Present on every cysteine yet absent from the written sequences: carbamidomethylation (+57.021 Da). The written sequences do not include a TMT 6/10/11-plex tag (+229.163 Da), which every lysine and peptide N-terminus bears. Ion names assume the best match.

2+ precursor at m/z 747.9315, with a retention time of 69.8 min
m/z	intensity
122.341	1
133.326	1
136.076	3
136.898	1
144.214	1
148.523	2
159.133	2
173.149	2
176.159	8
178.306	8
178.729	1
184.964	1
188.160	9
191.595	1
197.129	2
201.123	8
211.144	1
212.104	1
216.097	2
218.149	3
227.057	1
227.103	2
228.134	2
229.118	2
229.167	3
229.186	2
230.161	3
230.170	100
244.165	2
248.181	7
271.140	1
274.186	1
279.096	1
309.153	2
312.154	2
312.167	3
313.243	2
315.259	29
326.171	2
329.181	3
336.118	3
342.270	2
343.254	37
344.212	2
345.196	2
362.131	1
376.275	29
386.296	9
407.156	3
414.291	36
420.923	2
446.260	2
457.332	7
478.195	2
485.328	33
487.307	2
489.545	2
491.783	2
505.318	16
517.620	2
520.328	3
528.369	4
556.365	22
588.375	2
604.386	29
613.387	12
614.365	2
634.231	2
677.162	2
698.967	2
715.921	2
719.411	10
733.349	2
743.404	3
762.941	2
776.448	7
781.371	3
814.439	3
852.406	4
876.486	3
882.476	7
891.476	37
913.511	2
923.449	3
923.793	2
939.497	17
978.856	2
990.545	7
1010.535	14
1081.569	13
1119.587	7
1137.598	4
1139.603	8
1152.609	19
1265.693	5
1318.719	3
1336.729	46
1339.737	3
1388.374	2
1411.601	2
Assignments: y1 +K 376.275, y2 +E 505.318, y3 +V 604.386, y4 +D 719.411, y5 +Y 882.476, y6 +G 939.497, y7 +A 1010.535, y8 +A 1081.569, y9 +A 1152.609, b1 +L 343.254, b2 +A 414.291, b3 +A 485.328, b4 +A 556.365, b5 +G 613.387, b6 +Y 776.448, b7 +D 891.476, b8 +V 990.545, b9 +E 1119.587, y2-18 487.307, a1 315.259, a2 386.296, a3 457.332, a4 528.369, internal VE-28 201.123, internal VE 229.118, internal AAAG 271.140, internal YD 279.096, internal GYD 336.118, internal AGYD 407.156, immonium Y 136.076, intact tag 230.170
Top candidate: LAAAGYDVEK
Certainty: very high
Matched intensity: 71% | Backbone bonds with an ion: 9 of 9 | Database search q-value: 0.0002 | Neutral mass: 1493.848 Da | Residues the ladder does not order: none

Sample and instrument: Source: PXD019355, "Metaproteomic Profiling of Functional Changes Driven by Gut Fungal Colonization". The sample comes from Mus musculus. Peptides were produced with trypsin as the protease. For these measurements the instrument was Orbitrap Fusion Lumos and fragmentation was done by HCD.